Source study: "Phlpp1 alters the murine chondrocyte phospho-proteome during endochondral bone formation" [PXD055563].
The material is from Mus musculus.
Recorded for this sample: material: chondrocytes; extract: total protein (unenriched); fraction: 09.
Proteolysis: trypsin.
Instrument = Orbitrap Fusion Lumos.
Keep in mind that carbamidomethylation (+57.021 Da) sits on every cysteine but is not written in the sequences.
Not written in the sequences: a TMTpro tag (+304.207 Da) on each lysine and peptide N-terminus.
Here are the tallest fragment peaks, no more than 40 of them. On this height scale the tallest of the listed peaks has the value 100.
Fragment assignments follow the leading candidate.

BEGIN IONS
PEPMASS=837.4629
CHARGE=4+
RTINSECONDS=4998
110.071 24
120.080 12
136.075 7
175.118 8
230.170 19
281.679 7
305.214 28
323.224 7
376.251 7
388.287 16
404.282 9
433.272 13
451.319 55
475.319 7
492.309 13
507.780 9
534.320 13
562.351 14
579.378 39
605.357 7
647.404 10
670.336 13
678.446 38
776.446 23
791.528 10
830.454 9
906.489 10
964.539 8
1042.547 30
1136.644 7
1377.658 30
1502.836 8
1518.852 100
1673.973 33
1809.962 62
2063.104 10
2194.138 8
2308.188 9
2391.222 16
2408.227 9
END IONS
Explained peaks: 110.07 [immonium H] | 120.08 [immonium F] | 136.08 [immonium Y] | 281.68 [y2-NH3++] | 305.21 [intact tag] | 433.27 [b1] | 451.32 [y1] | 534.32 [b2] | 562.35 [y2-NH3] | 579.38 [y2] | 605.36 [int. GDK] | 647.40 [b3] | 678.45 [y3] | 776.45 [b4] | 791.53 [y4] | 1042.55 [b6] | 1377.66 [b9] | 1809.96 [b10] | 2063.10 [b13] | 2194.14 [b14] | 2308.19 [b16] | 2391.22 [b17-H2O]
Top candidate: QTLEEHYGDKPVGMGGTFIVQK
Reliability: firm, 99%
Competing matches: none
Modified residues: only the fixed ones | Precursor mass error: +0.4 ppm | Precursor neutral mass: 3345.822 Da